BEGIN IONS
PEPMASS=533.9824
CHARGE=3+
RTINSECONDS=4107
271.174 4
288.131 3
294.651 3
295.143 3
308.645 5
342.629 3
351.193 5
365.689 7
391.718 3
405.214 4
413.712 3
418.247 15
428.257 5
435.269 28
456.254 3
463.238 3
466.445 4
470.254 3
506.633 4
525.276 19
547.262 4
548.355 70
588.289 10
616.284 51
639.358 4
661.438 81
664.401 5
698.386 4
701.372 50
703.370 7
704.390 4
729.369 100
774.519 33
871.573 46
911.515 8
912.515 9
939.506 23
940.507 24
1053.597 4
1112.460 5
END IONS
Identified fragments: 729.369: b5, 661.438: y5, 548.355: y4, 616.284: b4, 701.372: a5, 871.573: y7, 774.519: y6, 435.269: y3, 940.507: b7 13C, 939.506: b7, 418.247: y3-NH3, 588.289: a4, 428.257: a3, 308.645: b4(2+), 271.174: y2-NH3, 413.712: b6(2+), 456.254: b3, 470.254: b7(2+)
First choice: [+57.0215]-LREC[+57.0215]LPLIIFLR (fair)

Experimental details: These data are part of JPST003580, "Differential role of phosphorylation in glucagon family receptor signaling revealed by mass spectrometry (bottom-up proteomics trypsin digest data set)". Sample origin: Homo sapiens. The sample: strain: FreeStyle 293-F; material: cells; treatment: vehicle (DMSO); time: 10 min. Proteolytic enzyme: trypsin.